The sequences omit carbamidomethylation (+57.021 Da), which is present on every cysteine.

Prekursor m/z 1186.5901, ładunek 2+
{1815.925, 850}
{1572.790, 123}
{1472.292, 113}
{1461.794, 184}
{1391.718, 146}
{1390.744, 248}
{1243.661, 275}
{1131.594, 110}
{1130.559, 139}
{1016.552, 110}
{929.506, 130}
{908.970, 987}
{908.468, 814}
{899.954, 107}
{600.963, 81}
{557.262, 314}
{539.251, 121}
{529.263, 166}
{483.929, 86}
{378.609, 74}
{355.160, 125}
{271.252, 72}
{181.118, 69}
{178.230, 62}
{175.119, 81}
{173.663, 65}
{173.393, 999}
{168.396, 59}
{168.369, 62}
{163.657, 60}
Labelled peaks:
175.119: y1+
355.160: int(PEQ)
529.263: a6+
539.251: b6-H2O+
557.262: b6+
899.954: y17-NH3++
908.468: y17++
908.970: y17++ isotope
929.506: y9+
1016.552: y10+
1130.559: y11+
1243.661: y12+
1390.744: y13+
1461.794: y14+
1572.790: y15-NH3+
1815.925: y17+
Match: GDLDGVPEQAFLNSGGIEDVLAR (confidence 90%)
Modified residues: none | Elemental formula: C102H162N28O37 | Share of listed intensity explained: 70% | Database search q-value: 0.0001 | Protein match: ATP synthase subunit beta (atpD1, A0A0D8FYN2) | Residues: 454-476 | Protein's organism: Ferrimicrobium acidiphilum | Observed mass: 2371.166 Da | Order taken from the database: G1-V6, P7-Q9, G15-A22

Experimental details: The material is from Ferrimicrobium acidiphilum DSM 19497. Conditions of this sample: run type: fraction series; strain: DSM 19497; material: cells; fraction: basic reverse phase fraction 09. The protease here was trypsin. Spectra from Orbitrap Fusion, fragmentation method HCD.